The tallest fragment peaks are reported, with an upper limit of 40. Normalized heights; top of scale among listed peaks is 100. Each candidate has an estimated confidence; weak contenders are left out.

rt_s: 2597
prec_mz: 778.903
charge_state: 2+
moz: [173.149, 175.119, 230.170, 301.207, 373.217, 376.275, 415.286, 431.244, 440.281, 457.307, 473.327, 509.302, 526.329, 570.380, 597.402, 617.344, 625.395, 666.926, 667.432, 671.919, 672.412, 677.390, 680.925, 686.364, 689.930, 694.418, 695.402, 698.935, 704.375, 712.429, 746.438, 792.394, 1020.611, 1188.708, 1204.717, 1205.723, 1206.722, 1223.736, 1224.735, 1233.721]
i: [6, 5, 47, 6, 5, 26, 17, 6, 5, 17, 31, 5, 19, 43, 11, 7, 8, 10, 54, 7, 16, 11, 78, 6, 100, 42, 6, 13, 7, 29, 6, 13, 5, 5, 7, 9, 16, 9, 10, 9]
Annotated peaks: 376.275 y1 +K[+229.1629], 473.327 y2 +P, 570.380 y3 +P, 667.432 y4 +P, 301.207 b1 +[+229.1629]-A, 457.307 b2 +R, 440.281 b2-NH3, 526.329 b3-H3PO4, 625.395 b4-H3PO4, 792.394 b5-H3PO4, 230.170 tag ion
Proposed sequence: [+229.1629]-ARS[+79.9663]VS[+79.9663]PPPK[+229.1629] (confident)
Modifications: a TMT 6/10/11-plex tag on the N-terminus, phosphorylation on S3, phosphorylation on S5 and a TMT 6/10/11-plex tag on K9; Molecular formula: C57[13C]8H113N15[15N]2O22P2; Organism: Homo sapiens; Neutral mass: 1555.791 Da; Stretches of unproven order: S3-S5

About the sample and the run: The sample is from Homo sapiens. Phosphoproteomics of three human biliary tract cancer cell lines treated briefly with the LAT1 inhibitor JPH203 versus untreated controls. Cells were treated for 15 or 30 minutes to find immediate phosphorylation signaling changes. Sample details: material: biliary tract cancer cells; strain: KKU-100; time: 15 min; extract: Fe(III)-IMAC phosphopeptide enrichment. Digestion was done with trypsin. The instrument was Q Exactive.